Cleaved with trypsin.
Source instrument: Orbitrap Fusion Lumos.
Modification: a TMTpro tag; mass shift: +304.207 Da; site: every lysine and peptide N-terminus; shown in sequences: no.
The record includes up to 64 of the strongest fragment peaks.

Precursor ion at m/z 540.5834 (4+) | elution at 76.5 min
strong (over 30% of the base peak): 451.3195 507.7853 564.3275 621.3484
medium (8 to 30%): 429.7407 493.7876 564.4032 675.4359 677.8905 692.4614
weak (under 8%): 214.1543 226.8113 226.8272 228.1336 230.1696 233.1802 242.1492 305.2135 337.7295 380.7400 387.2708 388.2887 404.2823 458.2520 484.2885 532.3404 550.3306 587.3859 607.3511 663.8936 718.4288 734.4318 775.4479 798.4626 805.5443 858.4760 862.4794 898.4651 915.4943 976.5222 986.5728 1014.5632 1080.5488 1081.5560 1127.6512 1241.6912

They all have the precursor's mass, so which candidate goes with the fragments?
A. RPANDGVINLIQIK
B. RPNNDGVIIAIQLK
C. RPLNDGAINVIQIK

Best fit: A
Compare the matched b and y ions: 17 for A, 7 for B and 7 for C.

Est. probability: 0.99
Interpreted peaks:
internal IQ-CO 214.1543
internal IN 228.1336
internal IQ 242.1492
tag ion 305.2135
b5++ 429.7407
y1 451.3195
b6++ 458.2520
b7++ 507.7853
b8++ 564.3275
y2 564.4032
b9++ 621.3484
y3-NH3 675.4359
b10++ 677.8905
y3 692.4614
b11++ 734.4318
b12++ 798.4626
y4 805.5443
b5 858.4760
b6-NH3 898.4651
b6 915.4943
a7 986.5728
b7 1014.5632
b8 1127.6512
b9 1241.6912
Probably mixed in: VQLNSGMSLIVR (3+, m/z 540.99): y3 387.2708, b2 532.3404, y5 587.3859, y6 718.4288, y7 775.4479, y8 862.4794, y9 976.5222